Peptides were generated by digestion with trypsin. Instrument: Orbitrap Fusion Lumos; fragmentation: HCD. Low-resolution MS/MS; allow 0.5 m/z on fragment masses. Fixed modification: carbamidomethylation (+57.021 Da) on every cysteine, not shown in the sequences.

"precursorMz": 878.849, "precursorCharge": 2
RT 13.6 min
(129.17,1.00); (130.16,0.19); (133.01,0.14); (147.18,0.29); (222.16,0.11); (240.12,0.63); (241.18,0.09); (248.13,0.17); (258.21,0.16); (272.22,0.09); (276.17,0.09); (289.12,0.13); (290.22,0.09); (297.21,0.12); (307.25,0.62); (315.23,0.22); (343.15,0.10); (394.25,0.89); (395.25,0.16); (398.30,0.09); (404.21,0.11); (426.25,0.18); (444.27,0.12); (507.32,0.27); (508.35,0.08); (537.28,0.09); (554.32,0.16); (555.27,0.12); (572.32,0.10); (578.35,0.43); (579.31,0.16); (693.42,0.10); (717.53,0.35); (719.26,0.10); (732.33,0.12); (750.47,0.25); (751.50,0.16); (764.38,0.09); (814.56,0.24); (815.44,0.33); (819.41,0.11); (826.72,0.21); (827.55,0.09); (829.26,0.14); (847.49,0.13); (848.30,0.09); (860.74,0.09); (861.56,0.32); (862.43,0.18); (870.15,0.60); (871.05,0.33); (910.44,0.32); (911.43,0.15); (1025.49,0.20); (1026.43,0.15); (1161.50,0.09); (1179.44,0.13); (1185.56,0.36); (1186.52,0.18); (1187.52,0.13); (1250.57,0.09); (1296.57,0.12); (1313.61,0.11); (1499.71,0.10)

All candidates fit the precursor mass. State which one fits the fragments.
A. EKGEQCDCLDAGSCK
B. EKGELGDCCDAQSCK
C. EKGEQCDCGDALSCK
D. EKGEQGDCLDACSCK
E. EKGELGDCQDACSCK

C
The counts of b and y ions that match are 16 for A, 11 for B, 21 for C, 14 for D and 12 for E.

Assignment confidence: 0.99
Fragment assignments: y1-H2O 129.17 | y1 147.18 | b2-H2O 240.12 | b2 258.21 | y2-H2O 289.12 | b3-H2O 297.21 | y2 307.25 | b3 315.23 | y3 394.25 | y3 isotope 395.25 | b4-H2O 426.25 | b4 444.27 | y4 507.32 | y4 isotope 508.35 | b5-H2O 554.32 | b5 572.32 | y5 578.35 | y5 isotope 579.31 | y6 693.42 | b6 732.33 | y7 or y13++ 750.47 | y14++ 814.56 | a7 819.41 | b7 847.49 | p-H2O++ 870.15 | y8 910.44 | y8 isotope 911.43 | y9 1025.49 | y9 isotope 1026.43 | b10-H2O 1161.50 | b10 1179.44 | y10 1185.56 | y10 isotope 1186.52 | b11 1250.57 | y11-NH3 1296.57 | y11 1313.61 | y13 1499.71